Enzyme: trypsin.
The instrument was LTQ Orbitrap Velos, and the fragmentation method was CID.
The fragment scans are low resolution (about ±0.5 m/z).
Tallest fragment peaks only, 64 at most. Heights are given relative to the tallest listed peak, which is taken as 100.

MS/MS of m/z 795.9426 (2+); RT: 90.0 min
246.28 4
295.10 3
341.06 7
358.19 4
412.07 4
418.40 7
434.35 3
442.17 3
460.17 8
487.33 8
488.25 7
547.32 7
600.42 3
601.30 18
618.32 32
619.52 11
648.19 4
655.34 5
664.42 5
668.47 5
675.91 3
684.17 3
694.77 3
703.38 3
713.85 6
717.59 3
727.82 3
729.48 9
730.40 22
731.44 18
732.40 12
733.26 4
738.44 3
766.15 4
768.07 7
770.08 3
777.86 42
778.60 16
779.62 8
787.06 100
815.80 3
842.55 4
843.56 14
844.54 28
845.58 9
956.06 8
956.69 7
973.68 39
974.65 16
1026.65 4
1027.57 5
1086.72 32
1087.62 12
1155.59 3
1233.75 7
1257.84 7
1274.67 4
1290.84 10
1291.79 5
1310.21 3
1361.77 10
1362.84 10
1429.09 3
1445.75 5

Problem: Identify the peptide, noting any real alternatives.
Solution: QTAGFLELLAETAVK
Match probability: 99%

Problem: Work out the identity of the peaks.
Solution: 246.28: y2, 341.06: b4-NH3, 358.19: b4, 418.40: y4, 487.33: b5-H2O or y9++, 547.32: y5, 601.30: b6-NH3 or y6-NH3, 618.32: y6 or b6, 729.48: b7-H2O, 730.40: b7-NH3, 787.06: prec-H2O++, 842.55: b8-H2O, 843.56: b8-NH3, 844.54: y8, 845.58: y8 iso1, 973.68: y9, 974.65: y9 iso1, 1026.65: b10-H2O, 1027.57: b10-NH3, 1086.72: y10, 1087.62: y10 iso1, 1155.59: b11-H2O, 1233.75: y11, 1274.67: b12, 1290.84: y12, 1291.79: y12 iso1, 1361.77: y13, 1362.84: y13 iso1, 1445.75: y14-NH3

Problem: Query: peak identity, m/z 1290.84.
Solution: Assignment for m/z 1290.84: y12, i.e. the last 12 residues (GFLELLAETAVK), charge 1+.